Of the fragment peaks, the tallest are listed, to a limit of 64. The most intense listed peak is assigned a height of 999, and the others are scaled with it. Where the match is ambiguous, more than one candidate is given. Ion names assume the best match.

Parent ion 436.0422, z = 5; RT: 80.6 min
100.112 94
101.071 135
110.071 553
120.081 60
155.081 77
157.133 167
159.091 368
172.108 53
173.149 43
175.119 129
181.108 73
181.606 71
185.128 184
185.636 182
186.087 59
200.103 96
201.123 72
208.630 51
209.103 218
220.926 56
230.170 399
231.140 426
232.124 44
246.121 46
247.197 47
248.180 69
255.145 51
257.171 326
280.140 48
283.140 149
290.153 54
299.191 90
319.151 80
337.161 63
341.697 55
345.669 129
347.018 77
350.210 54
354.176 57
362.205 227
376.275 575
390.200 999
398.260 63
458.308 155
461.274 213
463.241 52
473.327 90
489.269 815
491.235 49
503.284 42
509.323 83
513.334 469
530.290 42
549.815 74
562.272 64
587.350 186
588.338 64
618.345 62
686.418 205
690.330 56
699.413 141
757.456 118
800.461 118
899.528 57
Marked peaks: [(376.28, "y1"), (513.33, "y2"), (257.17, "y2++"), (699.41, "y3"), (350.21, "y3++"), (800.46, "y4"), (899.53, "y5"), (549.82, "y7++"), (618.35, "y8++"), (530.29, "y12+++"), (390.20, "b1"), (489.27, "b2"), (588.34, "b3"), (341.70, "y3-NH3++"), (362.21, "a1"), (461.27, "a2"), (155.08, "internal PG"), (172.11, "internal QA-CO"), (181.11, "internal AH-CO"), (186.09, "internal GQ"), (200.10, "internal QA"), (201.12, "internal VT"), (209.10, "internal AH"), (280.14, "internal AHA"), (283.14, "internal PGQ"), (337.16, "internal QAH"), (354.18, "internal PGQA"), (491.24, "internal PGQAH"), (562.27, "internal PGQAHA"), (101.07, "Q immonium"), (110.07, "H immonium"), (159.09, "W immonium"), (230.17, "tag ion")]
Suggested sequence: [TMT6plex]-C[Carbamidomethyl]VVPGQAHAQVTWHK[TMT6plex]
How sure: 99%
Modified residues: a TMT 6/10/11-plex tag on the N-terminus, carbamidomethylation on C1 and a TMT 6/10/11-plex tag on K15
Theoretical neutral mass: 2175.1777 Da
Intensity explained: 68%
Cleavages seen: 10 of 14
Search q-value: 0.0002
Source protein: Basement membrane-specific heparan sulfate proteoglycan core protein (Hspg2, Q05793)
Species: Mus musculus
Neutral mass: 2175.175 Da
Order not fixed by the main ion series: P4-A7, A9-Q10

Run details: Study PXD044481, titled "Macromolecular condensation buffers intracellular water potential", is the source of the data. The sample analysed here came from Mus musculus. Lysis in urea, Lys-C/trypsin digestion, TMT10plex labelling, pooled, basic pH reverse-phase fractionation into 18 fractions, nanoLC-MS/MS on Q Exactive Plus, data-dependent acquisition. Sample conditions: material: primary lung fibroblasts; tmt channels: control, hypoosmotic, hyperosmotic, low temperature, high temperature (duplicates) mixed in one run. The proteins underwent trypsin digestion. Spectra were acquired by HCD fragmentation.